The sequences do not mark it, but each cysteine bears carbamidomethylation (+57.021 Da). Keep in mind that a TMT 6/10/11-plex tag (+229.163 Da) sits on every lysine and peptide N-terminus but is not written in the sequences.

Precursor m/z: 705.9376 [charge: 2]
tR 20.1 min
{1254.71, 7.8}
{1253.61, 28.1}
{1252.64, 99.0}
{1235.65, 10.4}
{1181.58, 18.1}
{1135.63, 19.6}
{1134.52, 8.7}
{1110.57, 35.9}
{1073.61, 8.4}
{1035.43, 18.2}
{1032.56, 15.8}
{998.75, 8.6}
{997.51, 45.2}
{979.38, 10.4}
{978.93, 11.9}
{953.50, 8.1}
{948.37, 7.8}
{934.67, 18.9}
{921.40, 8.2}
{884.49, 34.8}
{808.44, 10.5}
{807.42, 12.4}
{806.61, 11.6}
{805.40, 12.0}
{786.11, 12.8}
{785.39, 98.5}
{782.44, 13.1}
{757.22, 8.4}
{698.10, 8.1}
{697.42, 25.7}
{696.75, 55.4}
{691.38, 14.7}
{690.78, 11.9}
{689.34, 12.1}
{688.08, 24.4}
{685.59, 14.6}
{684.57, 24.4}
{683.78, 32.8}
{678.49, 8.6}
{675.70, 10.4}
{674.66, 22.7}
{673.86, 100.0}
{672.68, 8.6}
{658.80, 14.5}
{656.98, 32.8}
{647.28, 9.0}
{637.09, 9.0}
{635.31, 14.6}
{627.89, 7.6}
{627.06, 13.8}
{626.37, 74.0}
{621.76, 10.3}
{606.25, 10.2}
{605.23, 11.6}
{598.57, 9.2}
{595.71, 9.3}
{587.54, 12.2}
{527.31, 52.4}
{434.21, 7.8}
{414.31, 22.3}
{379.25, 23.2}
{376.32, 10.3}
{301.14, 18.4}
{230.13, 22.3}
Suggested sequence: AILVPQQGVTR, probability 99%
Calculated monoisotopic mass: 1409.8557 Da; Precursor error: +3.5 ppm; Bonds covered: 5 of 10; Observed mass: 1409.861 Da; Termini: one end was not made by the enzyme
Peaks accounted for:
785.39  y_7
884.49  y_8
997.51  y_9
1110.57  y_10
301.14  b_1
414.31  b_2
527.31  b_3
626.37  b_4
1135.63  b_9
696.75  parent-H2O++

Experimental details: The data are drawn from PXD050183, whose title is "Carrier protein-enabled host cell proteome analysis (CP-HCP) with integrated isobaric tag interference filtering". The sample under study is from Escherichia coli. The sample: strain: DH5-alpha; material: cell lysate digest; medium: LB broth. The protease here was trypsin. Fragmentation was carried out by CID, with Orbitrap Fusion as the instrument. The fragment scans are low resolution (about ±0.5 m/z).